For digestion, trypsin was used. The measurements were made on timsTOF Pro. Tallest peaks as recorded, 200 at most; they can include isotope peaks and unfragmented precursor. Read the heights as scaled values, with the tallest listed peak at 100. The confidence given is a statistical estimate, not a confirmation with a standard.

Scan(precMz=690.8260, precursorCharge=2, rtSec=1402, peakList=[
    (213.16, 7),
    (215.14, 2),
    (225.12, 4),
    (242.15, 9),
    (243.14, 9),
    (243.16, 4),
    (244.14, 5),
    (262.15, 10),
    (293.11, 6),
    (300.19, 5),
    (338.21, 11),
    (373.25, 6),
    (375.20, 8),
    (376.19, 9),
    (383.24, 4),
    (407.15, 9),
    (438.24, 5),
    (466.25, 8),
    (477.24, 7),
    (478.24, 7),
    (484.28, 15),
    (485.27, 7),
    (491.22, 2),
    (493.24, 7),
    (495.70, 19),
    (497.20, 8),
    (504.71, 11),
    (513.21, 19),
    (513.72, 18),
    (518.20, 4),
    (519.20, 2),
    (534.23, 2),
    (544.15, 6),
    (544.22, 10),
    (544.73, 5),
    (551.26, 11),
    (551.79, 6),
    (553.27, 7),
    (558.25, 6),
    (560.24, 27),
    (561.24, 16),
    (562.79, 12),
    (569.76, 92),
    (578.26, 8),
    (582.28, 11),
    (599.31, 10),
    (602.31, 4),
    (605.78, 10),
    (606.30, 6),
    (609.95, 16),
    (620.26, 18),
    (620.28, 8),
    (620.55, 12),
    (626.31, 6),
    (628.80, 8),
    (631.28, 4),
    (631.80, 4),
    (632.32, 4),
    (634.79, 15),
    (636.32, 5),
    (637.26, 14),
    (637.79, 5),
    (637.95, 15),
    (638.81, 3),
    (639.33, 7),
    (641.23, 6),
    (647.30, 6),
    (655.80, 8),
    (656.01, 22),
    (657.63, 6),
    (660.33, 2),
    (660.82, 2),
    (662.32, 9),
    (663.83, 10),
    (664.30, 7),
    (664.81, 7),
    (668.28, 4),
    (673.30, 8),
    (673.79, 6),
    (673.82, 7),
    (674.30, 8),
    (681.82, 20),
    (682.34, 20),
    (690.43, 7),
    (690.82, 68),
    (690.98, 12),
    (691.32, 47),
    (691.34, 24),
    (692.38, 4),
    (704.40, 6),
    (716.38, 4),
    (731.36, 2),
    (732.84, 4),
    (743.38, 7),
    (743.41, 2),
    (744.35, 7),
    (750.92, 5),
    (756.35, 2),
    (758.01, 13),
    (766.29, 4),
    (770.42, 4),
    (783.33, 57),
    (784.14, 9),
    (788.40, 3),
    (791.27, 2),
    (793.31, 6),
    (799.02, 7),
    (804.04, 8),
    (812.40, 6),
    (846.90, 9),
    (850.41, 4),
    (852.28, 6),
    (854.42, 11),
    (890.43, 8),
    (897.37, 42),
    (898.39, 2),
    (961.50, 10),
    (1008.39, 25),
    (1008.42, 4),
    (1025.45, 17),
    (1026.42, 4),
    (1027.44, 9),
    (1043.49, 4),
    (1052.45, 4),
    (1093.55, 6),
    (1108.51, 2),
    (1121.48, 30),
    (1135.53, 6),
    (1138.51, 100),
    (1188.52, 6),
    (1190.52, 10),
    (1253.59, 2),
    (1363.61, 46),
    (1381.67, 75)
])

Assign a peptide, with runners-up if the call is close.
EILQNYEDNSR
Match probability: 0.99

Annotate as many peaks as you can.
262.15 -> y2, 376.19 -> y3, 491.22 -> y4, 620.26 -> y5, 783.33 -> y6, 897.37 -> y7, 1025.45 -> y8, 513.21 -> y8++, 1138.51 -> y9, 569.76 -> y9++, 626.31 -> y10++, 243.14 -> b2, 484.28 -> b4, 890.43 -> b7, 244.14 -> y2-H2O, 766.29 -> y6-NH3, 1008.39 -> y8-NH3, 504.71 -> y8-NH3++, 1121.48 -> y9-NH3, 338.21 -> b3-H2O, 743.38 -> b6-H2O, 744.35 -> b6-NH3, 1188.52 -> b10-H2O, 681.82 -> p-H2O++, 690.82 -> p++, 242.15 -> LQ internal, 293.11 -> YE internal, 243.16 -> LQ internal 13C, 513.72 -> y8++ 13C, 691.32 -> p++ 13C

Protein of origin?
Carboxypeptidase O (CPO, Q0II73), residues 125 to 135.

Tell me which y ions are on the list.
y2, y3, y4, y5, y6, y7, y8, y9 and y10.

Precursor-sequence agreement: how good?
From the calculated m/z, 690.8231, an error of +4.1 ppm follows.